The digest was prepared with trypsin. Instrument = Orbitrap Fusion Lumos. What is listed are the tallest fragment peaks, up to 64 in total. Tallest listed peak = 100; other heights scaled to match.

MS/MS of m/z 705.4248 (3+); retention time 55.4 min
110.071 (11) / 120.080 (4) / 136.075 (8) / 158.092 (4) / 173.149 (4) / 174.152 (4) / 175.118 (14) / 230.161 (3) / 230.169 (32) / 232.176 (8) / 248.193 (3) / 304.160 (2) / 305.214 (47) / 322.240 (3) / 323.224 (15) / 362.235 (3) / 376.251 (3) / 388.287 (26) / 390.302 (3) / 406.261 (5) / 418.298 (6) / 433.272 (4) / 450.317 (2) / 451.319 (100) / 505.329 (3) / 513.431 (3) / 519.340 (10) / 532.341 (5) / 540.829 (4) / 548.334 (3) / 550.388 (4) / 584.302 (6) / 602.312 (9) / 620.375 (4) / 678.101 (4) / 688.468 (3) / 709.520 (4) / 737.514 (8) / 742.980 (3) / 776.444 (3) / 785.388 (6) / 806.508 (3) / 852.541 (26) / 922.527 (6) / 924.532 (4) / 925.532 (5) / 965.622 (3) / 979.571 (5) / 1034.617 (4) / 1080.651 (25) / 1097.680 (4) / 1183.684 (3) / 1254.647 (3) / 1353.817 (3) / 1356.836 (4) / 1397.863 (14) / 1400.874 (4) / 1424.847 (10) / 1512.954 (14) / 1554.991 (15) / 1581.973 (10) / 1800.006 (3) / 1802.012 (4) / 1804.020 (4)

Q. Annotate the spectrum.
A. y1 +K[TMTpro] 451.319, y2 +C[Trioxidation] 602.312, y3 +K[TMTpro] 1034.617, b1 +[TMTpro]-K[TMTpro] 737.514, b2 +D 852.541, b3 +L 965.622, b4 +D 1080.651, b4++ 540.829, b5 +K[TMTpro] 1512.954, y2-H2O 584.302, a1 709.520, internal DLDK[TMTpro] 776.444, cleaved tag 305.214

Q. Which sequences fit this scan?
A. [TMTpro]-K[TMTpro]DLDK[TMTpro]C[Trioxidation]K[TMTpro]
ID confidence: 90%